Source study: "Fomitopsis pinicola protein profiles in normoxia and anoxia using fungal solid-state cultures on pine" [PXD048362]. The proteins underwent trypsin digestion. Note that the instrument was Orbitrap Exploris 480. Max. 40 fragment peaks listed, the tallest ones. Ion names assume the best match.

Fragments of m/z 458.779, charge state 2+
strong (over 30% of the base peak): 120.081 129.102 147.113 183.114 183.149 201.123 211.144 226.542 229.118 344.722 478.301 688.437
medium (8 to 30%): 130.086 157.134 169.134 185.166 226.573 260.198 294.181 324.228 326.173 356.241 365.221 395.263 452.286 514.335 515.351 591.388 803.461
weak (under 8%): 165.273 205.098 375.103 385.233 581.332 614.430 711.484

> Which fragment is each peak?
y1	147.11
y2	294.18
y3	365.22
y4	478.30
y5	591.39
y6	688.44
y6 2+	344.72
y7	803.46
b2	229.12
b3	326.17
y1-H2O	129.10
y1-NH3	130.09
a2	201.12
internal PI-CO	183.15
internal PI	211.14
internal PIL	324.23
internal PILA	395.26
imm. F	120.08

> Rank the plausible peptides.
{"LDPILAFK": "99%"}

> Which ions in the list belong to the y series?
y1, y2, y3, y4, y5, y6 and y7.

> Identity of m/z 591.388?
m/z 591.388 is y5: the last 5 residues (ILAFK), charge 1+.

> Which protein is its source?
Calnexin (FOMPIDRAFT_1040529, S8FQB4, Fomitopsis schrenkii), residues 1447 to 1454.